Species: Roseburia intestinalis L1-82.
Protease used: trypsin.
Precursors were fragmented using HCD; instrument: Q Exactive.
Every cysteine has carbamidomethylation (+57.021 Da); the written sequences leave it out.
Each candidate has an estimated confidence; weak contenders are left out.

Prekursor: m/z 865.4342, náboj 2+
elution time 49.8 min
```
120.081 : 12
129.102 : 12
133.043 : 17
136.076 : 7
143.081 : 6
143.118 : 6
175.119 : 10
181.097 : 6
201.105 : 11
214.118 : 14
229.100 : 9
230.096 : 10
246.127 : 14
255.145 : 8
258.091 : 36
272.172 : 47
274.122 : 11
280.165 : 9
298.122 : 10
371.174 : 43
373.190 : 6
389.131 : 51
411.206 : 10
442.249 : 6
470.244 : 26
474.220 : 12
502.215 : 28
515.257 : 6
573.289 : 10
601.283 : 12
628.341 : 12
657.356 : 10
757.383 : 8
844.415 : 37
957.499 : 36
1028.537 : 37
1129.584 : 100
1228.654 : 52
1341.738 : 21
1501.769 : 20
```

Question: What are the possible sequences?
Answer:
1. MPCLVTALSELNEPR | 0.99

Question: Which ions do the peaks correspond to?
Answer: 1129.584 (y10), 1228.654 (y11), 389.131 (b3), 272.172 (y2), 371.174 (internal PCL), 844.415 (y7), 1028.537 (y9), 258.091 (internal PC), 957.499 (y8), 502.215 (b4), 470.244 (y8-18^2), 1341.738 (y12), 1501.769 (y13), 133.043 (C(cam) immonium), 246.127 (internal CL-28), 474.220 (a4), 628.341 (y5), 601.283 (b5), 201.105 (a2), 274.122 (internal CL), 573.289 (a5), 230.096 (internal PC-28), 175.119 (y1), 229.100 (b2), 757.383 (y6), 255.145 (y2-17), 373.190 (internal CLV), 515.257 (y4)

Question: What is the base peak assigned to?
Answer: m/z: 1129.584 | Ion: y10 | Description: the last 10 residues (TALSELNEPR), charge 1+

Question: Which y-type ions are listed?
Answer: y1, y2, y4, y5, y6, y7, y8, y9, y10, y11, y12 and y13.

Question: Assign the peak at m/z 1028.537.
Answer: The peak at m/z 1028.537 is assigned to y9, which represents the last 9 residues (ALSELNEPR), charge 1+.